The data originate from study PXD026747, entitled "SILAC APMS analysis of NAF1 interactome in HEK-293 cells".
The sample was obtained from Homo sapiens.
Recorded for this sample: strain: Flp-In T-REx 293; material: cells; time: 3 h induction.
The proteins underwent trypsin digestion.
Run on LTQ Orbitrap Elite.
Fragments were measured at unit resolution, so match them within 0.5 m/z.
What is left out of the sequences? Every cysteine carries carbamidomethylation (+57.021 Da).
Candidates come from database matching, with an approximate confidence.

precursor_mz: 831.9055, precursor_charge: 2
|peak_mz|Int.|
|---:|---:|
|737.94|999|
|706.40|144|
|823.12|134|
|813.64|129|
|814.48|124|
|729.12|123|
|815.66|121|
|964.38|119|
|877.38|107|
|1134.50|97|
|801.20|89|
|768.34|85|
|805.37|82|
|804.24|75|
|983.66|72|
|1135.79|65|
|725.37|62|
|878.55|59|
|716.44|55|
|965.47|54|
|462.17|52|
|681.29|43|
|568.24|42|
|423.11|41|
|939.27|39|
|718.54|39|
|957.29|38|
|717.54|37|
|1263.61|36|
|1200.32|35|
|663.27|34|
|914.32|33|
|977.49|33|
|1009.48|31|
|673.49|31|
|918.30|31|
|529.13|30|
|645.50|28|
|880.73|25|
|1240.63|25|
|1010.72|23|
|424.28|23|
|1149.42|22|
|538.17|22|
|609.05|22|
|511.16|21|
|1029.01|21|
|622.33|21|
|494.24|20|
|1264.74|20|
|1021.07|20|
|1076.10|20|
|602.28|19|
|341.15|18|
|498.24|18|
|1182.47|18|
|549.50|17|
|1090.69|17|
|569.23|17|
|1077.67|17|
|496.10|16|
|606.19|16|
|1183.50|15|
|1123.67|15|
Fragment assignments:
mz,ion
737.94,y14++
706.40,y6
823.12,precursor-H2O++
964.38,y9
877.38,y8
1134.50,y11
768.34,b8-H2O
878.55,y8 isotope
965.47,y9 isotope
681.29,b7-H2O
568.24,b6-H2O
423.11,y3
939.27,b10-H2O
957.29,b10
1263.61,y12
529.13,b5
538.17,y4
511.16,b5-H2O
1264.74,y12 isotope
Candidate: TSPNEGLSGNPADLER[Label:13C(6)]
Assignment confidence: very high, 99%
Modified residues: a heavy SILAC label on R16
Elemental formula: C61[13C]6H109N21O28
Calculated monoisotopic mass: 1661.7952 Da
Error: +0.7 ppm
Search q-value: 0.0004
From protein: Plasma membrane calcium-transporting ATPase 1 (ATP2B1, P20020)
Location: 65-80
Protein's organism: Homo sapiens